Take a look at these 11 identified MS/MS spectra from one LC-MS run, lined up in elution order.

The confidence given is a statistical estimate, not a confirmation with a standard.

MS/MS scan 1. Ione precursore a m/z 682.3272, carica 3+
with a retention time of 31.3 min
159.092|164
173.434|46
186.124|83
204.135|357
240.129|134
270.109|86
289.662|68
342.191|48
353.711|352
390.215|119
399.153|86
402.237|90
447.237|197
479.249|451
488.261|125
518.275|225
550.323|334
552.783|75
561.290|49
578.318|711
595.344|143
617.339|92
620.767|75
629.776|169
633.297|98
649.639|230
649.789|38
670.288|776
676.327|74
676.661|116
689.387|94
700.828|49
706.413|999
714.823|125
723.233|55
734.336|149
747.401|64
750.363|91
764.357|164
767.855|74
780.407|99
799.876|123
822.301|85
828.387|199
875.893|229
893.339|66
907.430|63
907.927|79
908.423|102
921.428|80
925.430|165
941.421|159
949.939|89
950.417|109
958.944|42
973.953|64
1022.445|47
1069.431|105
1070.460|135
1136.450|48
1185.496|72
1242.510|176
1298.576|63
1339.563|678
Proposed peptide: RNAHVKPGDEC[+58.0055]YVAGWGK (strong, 90%)
Observed mass: 2043.960 Da
Fragment ions: Imm-W at 159.092, y2-H2O at 186.124, y2 at 204.135, b4++ at 240.129, internal PGD at 270.109, b5++ at 289.662, b3 at 342.191, b6++ at 353.711, y3 at 390.215, internal PGDE at 399.153, b7++ at 402.237, y4 at 447.237, b4 at 479.249, b9++ at 488.261, y5 at 518.275, a5 at 550.323, b10++ at 552.783, b5-NH3 at 561.290, b5 at 578.318, y6 at 617.339, b11++ at 633.297, y12++ at 670.288, prec-H2O+++ at 676.327, prec-NH3+++ at 676.661, b6-NH3 at 689.387, b6 at 706.413, b12++ at 714.823, internal PGDEC[+58.0055]Y at 723.233, y13++ at 734.336, b13++ at 764.357, y7 at 780.407, b14++ at 799.876, b15++ at 828.387, b16++ at 921.428, y8 at 941.421, b17++ at 949.939, y9 at 1070.460, y10 at 1185.496, y11 at 1242.510, y12 at 1339.563

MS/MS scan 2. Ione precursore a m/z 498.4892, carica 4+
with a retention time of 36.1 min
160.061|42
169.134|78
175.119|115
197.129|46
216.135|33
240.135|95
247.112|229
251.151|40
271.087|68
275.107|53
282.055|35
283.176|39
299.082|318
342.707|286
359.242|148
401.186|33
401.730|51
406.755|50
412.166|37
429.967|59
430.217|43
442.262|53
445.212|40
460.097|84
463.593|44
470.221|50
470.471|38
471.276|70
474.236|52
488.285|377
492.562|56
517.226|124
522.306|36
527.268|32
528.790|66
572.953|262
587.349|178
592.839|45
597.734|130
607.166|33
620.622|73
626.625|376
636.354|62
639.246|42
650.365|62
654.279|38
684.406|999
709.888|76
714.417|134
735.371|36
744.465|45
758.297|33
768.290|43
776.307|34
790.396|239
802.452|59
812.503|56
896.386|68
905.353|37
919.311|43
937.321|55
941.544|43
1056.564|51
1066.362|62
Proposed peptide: IC[+58.0055]HC[+58.0055]FSKDEKPVEAIR (strong, 90%)
Observed mass: 1989.928 Da
Fragment ions: internal PV-CO at 169.134, y1 at 175.119, internal PV at 197.129, internal SK at 216.135, a2 at 247.112, internal C[+58.0055]H-CO at 271.087, b2 at 275.107, internal C[+58.0055]H at 299.082, y6++ at 342.707, y3 at 359.242, y7++ at 406.755, b3 at 412.166, y14++++ at 429.967, y14++++ 13C at 430.217, internal C[+58.0055]HC[+58.0055] at 460.097, y15++++ at 470.221, y15++++ 13C at 470.471, y8++ at 471.276, y4 at 488.285, y13+++ at 527.268, y9++ at 528.790, y14+++ at 572.953, y5 at 587.349, y10++ at 592.839, internal C[+58.0055]HC[+58.0055]F at 607.166, y15+++ at 626.625, y11++ at 636.354, b10++ at 654.279, y6 at 684.406, y12++ at 709.888, y13++ at 790.396, y7 at 812.503, y8 at 941.544, y9 at 1056.564

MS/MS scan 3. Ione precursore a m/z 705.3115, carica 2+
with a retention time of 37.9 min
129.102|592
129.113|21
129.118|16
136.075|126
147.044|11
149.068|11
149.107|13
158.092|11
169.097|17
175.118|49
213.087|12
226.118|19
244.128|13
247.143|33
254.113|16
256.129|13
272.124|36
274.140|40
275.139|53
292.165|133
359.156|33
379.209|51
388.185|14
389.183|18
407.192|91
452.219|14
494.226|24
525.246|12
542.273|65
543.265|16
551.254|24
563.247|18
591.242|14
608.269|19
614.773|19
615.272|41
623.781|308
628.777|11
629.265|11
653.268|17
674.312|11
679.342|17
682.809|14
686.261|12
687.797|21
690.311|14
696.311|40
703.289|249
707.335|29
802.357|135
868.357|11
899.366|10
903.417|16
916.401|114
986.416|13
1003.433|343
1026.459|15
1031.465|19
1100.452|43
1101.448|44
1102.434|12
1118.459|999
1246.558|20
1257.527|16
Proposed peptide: YKDSNVC[+58.0055]YGFR (strong, 90%)
Observed mass: 1408.608 Da
Fragment ions: Imm-R at 129.113, Imm-Y at 136.075, y1-NH3 at 158.092, y1 at 175.118, internal KD at 244.128, b2-NH3 at 275.139, b2 at 292.165, y3 at 379.209, b3-H2O at 389.183, b3 at 407.192, b4 at 494.226, y4-NH3 at 525.246, y4 at 542.273, b5-NH3 at 591.242, b5 at 608.269, y10-H2O++ at 614.773, y10-NH3++ at 615.272, y10++ at 623.781, a6 at 679.342, y5-NH3 at 686.261, b6-NH3 at 690.311, prec-H2O++ at 696.311, y5 at 703.289, b6 at 707.335, y6 at 802.357, b7 at 868.357, y7-NH3 at 899.366, y7 at 916.401, y8 at 1003.433, y9-H2O at 1100.452, y9-H2O 13C at 1101.448, y9-H2O 13C2 at 1102.434, y9 at 1118.459, y10 at 1246.558

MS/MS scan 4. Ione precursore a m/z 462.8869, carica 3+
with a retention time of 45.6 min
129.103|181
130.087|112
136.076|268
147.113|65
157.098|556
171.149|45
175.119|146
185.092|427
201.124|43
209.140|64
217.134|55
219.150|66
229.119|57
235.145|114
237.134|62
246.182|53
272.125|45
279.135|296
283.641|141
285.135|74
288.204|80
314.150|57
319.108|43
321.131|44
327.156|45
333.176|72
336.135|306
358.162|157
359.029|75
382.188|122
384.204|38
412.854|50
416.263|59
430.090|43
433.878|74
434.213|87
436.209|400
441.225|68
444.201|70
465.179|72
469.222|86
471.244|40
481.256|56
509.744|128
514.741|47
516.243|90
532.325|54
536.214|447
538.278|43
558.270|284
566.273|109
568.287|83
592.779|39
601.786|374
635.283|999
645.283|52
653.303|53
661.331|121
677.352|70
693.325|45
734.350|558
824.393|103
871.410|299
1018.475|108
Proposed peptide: SPSPFHVVAEC[+58.0055]R (strong, 90%)
Observed mass: 1385.639 Da
Fragment ions: a2 at 157.098, y1 at 175.119, b2 at 185.092, internal HV-CO at 209.140, internal HV at 237.134, b3 at 272.125, internal FH at 285.135, y2-NH3 at 319.108, b6++ at 327.156, y2 at 336.135, internal PFH at 382.188, internal FHV at 384.204, y11+++ at 433.878, y11+++ 13C at 434.213, y7++ at 436.209, y3 at 465.179, internal SPFH at 469.222, internal PFHV at 481.256, y8++ at 509.744, b5 at 516.243, y4 at 536.214, y9++ at 558.270, internal PSPFH at 566.273, y10-H2O++ at 592.779, y10++ at 601.786, y5 at 635.283, b6 at 653.303, y6 at 734.350, y7 at 871.410, y8 at 1018.475

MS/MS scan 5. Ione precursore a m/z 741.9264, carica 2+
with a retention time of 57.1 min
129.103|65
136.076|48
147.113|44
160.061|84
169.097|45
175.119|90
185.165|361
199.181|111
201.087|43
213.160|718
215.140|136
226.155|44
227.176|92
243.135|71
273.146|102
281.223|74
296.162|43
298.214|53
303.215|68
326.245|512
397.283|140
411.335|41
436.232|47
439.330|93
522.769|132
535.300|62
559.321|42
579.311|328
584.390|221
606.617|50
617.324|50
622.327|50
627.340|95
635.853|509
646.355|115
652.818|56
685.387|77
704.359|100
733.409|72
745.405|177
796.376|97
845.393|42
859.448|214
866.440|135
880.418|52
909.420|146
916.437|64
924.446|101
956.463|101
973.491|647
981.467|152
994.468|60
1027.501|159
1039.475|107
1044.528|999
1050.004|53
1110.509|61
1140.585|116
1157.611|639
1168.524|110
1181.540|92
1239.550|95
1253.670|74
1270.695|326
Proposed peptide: LVILANNC[+58.0055]PALRK (strong, 90%)
Observed mass: 1481.838 Da
Fragment ions: y1-H2O at 129.103, y1 at 147.113, internal PA at 169.097, a2 at 185.165, internal IL-CO at 199.181, b2 at 213.160, internal IL at 227.176, internal ILA at 298.214, y2 at 303.215, b3 at 326.245, internal VILA at 397.283, a4 at 411.335, b4 at 439.330, y9++ at 522.769, y10++ at 579.311, y5 at 584.390, y11-NH3++ at 627.340, y11++ at 635.853, y12++ at 685.387, prec-NH3++ at 733.409, y6 at 745.405, y7 at 859.448, y8-NH3 at 956.463, y8 at 973.491, y9-NH3 at 1027.501, y9 at 1044.528, y10-NH3 at 1140.585, y10 at 1157.611, y11-NH3 at 1253.670, y11 at 1270.695

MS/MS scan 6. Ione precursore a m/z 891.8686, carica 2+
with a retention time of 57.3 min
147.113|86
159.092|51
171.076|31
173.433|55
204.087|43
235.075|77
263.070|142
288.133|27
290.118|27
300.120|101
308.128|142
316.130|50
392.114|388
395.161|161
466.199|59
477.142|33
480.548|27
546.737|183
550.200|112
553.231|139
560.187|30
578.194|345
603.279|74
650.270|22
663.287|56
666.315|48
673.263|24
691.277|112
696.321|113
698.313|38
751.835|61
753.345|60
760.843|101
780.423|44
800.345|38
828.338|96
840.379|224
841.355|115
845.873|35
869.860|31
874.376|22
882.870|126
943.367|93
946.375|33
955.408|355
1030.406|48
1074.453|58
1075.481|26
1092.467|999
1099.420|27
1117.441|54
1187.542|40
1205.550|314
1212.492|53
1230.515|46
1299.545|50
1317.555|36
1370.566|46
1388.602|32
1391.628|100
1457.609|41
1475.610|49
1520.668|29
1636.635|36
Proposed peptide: TC[+58.0055]EWIHDSSLSASC[+58.0055]K (strong, 90%)
Observed mass: 1781.723 Da
Fragment ions: y1 at 147.113, Imm-W at 159.092, a2 at 235.075, b2 at 263.070, internal EW-CO at 288.133, y2-H2O at 290.118, y2 at 308.128, internal EW at 316.130, b3 at 392.114, y3 at 395.161, y4 at 466.199, internal C[+58.0055]EW at 477.142, y10++ at 546.737, a4 at 550.200, y5 at 553.231, b4-H2O at 560.187, b4 at 578.194, y11++ at 603.279, b11-H2O++ at 650.270, a5 at 663.287, y6 at 666.315, b5-H2O at 673.263, b5 at 691.277, y12++ at 696.321, y13-H2O++ at 751.835, y7 at 753.345, y13++ at 760.843, a6 at 800.345, b6 at 828.338, y8 at 840.379, y14++ at 841.355, prec-H2O++ at 882.870, b7 at 943.367, y9 at 955.408, b8 at 1030.406, y10-H2O at 1074.453, y10 at 1092.467, b9-H2O at 1099.420, b9 at 1117.441, y11-H2O at 1187.542, y11 at 1205.550, b10-H2O at 1212.492, b10 at 1230.515, b11-H2O at 1299.545, b11 at 1317.555, b12-H2O at 1370.566, y12 at 1391.628, b13-H2O at 1457.609, b13 at 1475.610, y13 at 1520.668, b14 at 1636.635

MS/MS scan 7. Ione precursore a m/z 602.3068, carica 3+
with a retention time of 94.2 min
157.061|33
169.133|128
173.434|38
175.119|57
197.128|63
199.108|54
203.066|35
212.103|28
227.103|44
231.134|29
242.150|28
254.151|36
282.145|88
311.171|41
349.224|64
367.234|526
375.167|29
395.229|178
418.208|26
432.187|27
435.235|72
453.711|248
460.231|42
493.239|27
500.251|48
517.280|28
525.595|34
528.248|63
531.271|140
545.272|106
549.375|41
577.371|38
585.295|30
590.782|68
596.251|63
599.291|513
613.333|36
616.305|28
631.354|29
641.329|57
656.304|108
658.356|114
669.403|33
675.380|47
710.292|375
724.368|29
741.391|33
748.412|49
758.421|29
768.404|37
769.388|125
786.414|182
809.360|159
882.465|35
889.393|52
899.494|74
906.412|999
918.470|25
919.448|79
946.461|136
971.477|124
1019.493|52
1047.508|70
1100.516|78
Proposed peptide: LGPNYLQIPVNC[+58.0055]PYR (strong, 90%)
Observed mass: 1803.899 Da
Fragment ions: internal PV-CO at 169.133, y1 at 175.119, internal PV at 197.128, internal PN at 212.103, internal LQ at 242.150, internal PVN at 311.171, internal PNY at 375.167, y3-NH3 at 418.208, internal GPNY at 432.187, y3 at 435.235, y7++ at 453.711, a5 at 517.280, b5-NH3 at 528.248, b5 at 545.272, y4 at 596.251, internal PNYLQ at 616.305, b6-NH3 at 641.329, b6 at 658.356, y5 at 710.292, a7 at 758.421, b7-H2O at 768.404, b7 at 786.414, y6 at 809.360, b8-NH3 at 882.465, y7-NH3 at 889.393, b8 at 899.494, y7 at 906.412, y8 at 1019.493

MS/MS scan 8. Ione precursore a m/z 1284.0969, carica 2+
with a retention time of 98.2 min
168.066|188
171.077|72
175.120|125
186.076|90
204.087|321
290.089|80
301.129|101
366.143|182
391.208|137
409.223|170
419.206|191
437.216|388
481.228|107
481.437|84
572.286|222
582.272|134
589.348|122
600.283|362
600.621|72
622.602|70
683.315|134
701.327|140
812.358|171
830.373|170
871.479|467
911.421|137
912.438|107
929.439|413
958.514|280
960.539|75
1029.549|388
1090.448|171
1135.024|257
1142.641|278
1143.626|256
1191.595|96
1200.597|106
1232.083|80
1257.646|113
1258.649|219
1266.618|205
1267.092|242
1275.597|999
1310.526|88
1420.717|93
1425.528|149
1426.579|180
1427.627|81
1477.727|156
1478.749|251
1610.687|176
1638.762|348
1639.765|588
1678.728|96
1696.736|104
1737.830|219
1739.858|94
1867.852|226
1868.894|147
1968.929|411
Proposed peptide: EGLHYTEVC[+58.0055]GYDIASPNAGPLFR (strong, 90%)
Observed mass: 2566.179 Da
Fragment ions: y1 at 175.120, internal HY at 301.129, a4 at 409.223, b4-H2O at 419.206, b4 at 437.216, a5 at 572.286, b5-H2O at 582.272, y5 at 589.348, b5 at 600.283, b6-H2O at 683.315, b6 at 701.327, b7-H2O at 812.358, b7 at 830.373, y8 at 871.479, b8-H2O at 911.421, b8-H2O 13C at 912.438, b8 at 929.439, y9 at 958.514, y10 at 1029.549, b9 at 1090.448, y11 at 1142.641, y11 13C at 1143.626, y12 at 1257.646, prec-NH3++ at 1275.597, b11 at 1310.526, y13 at 1420.717, y14 at 1477.727, y14 13C at 1478.749, y15 at 1638.762, y15 13C at 1639.765, b15-H2O at 1678.728, b15 at 1696.736, y16 at 1737.830

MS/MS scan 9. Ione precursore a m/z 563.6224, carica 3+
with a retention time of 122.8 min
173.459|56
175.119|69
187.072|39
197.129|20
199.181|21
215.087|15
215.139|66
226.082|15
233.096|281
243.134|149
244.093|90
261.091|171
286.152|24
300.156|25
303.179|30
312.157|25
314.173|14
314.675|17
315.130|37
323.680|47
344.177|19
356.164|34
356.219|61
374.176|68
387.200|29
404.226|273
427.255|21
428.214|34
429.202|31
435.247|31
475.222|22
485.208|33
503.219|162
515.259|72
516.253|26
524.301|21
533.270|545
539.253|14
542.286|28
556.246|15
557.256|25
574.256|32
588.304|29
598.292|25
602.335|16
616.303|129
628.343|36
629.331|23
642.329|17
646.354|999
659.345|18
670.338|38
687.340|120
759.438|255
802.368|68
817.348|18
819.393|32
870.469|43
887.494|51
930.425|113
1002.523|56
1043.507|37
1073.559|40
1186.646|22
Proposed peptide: C[+58.0055]VLELADQILETQR (strong, 90%)
Observed mass: 1687.845 Da
Fragment ions: y1 at 175.119, internal AD at 187.072, internal LE-CO at 215.139, a2 at 233.096, internal LE at 243.134, internal DQ at 244.093, b2 at 261.091, y2-NH3 at 286.152, internal LAD at 300.156, y2 at 303.179, internal ELA at 314.173, y5-H2O++ at 314.675, internal ADQ at 315.130, y5++ at 323.680, internal LET at 344.177, b3-H2O at 356.164, internal LEL at 356.219, b3 at 374.176, y3-NH3 at 387.200, y3 at 404.226, internal LELA at 427.255, internal LADQ at 428.214, internal ELAD at 429.202, y7-H2O++ at 435.247, a4 at 475.222, b4-H2O at 485.208, b4 at 503.219, y4-H2O at 515.259, y4 at 533.270, a5 at 588.304, b5-H2O at 598.292, b5 at 616.303, y5-H2O at 628.343, y5-NH3 at 629.331, y5 at 646.354, a6 at 659.345, b6 at 687.340, y6 at 759.438, b7 at 802.368, y7-NH3 at 870.469, y7 at 887.494, b8 at 930.425, y8 at 1002.523, b9 at 1043.507, y9 at 1073.559, y10 at 1186.646

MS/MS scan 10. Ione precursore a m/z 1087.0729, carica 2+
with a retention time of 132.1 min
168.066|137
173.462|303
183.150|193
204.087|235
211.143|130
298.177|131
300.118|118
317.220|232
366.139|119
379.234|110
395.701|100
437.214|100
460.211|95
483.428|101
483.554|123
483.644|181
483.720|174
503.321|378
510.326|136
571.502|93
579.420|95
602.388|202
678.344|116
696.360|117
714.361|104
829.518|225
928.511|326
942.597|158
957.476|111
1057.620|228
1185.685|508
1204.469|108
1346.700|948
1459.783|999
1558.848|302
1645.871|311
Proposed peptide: DTTPLSVLC[+58.0055]GADIQVVSVGIK (strong, 90%)
Observed mass: 2172.131 Da
Fragment ions: internal PL-CO at 183.150, internal PL at 211.143, internal PLS at 298.177, b3-H2O at 300.118, y3 at 317.220, y5 at 503.321, internal PLSVL at 510.326, y6 at 602.388, b7-H2O at 696.360, b7 at 714.361, y8 at 829.518, y18++ at 928.511, y9 at 942.597, y10 at 1057.620, y12 at 1185.685, y13 at 1346.700, y14 at 1459.783, y15 at 1558.848, y16 at 1645.871

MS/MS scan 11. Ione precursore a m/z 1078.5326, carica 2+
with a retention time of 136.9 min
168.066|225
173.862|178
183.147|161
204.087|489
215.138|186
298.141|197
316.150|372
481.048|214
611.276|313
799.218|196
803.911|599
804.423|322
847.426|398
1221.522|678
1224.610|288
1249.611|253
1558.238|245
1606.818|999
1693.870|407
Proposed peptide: DVTFSPATIEEELIKFC[+58.0055]R (strong, 90%)
Observed mass: 2155.051 Da
Fragment ions: internal TI at 215.138, b3-H2O at 298.141, b3 at 316.150, y13++ at 803.911, y13++ 13C at 804.423, y14++ at 847.426, y9 at 1224.610, y13 at 1606.818, y14 at 1693.870

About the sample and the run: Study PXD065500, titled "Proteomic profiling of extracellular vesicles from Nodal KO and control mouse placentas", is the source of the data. Organism(s): Mus musculus. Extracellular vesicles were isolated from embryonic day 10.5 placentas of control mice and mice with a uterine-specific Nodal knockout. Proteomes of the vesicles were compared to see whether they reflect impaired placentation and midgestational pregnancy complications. Recorded for this sample: material: placental extracellular vesicles; time: embryonic day 10.5; extract: size exclusion chromatography EVs, gel band. Digest: trypsin. MS instrument: Orbitrap Fusion.